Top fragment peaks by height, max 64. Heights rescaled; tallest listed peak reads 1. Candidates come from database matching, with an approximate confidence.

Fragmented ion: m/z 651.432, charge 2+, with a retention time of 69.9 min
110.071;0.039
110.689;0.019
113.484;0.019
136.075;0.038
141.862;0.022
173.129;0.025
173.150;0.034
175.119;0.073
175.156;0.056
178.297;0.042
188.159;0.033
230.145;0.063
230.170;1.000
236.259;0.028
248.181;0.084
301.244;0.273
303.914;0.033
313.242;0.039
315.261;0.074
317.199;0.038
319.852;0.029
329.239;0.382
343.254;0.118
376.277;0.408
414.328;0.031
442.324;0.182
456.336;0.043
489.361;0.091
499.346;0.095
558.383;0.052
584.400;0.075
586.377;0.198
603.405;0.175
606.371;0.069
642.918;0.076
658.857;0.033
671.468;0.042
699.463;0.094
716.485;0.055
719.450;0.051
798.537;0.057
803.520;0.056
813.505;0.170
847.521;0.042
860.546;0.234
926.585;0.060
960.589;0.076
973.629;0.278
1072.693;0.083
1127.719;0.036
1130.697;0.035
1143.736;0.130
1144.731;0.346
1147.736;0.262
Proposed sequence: [+229.1629]-VLGSINIK[+229.1629] [almost certain]
Formula: C54[13C]8H110N12[15N]2O15 | Theoretical neutral mass: 1300.8484 Da | Species: Mus musculus | Neutral mass: 1300.849 Da | Residues whose order the peaks leave open: none
Ions assigned: 230.170 = cleaved tag | 301.244 = a1 | 329.239 = b1 | 376.277 = y1 | 414.328 = a2 | 442.324 = b2 | 489.361 = y2 | 499.346 = b3 | 558.383 = a4 | 586.377 = b4 | 603.405 = y3 | 642.918 = precursor-NH3 2+ | 671.468 = a5 | 699.463 = b5 | 716.485 = y4 | 803.520 = y5 | 813.505 = b6 | 860.546 = y6 | 926.585 = b7 | 973.629 = y7

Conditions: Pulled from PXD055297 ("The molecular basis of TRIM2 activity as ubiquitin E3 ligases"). Species in the dataset: Homo sapiens and Mus musculus. Sample details: method: TMT isobaric labelling, high pH reversed-phase fractionation, nanoLC-MS/MS DDA; fraction: fraction 7. Digestion enzyme: trypsin. Fragmentation was done with HCD.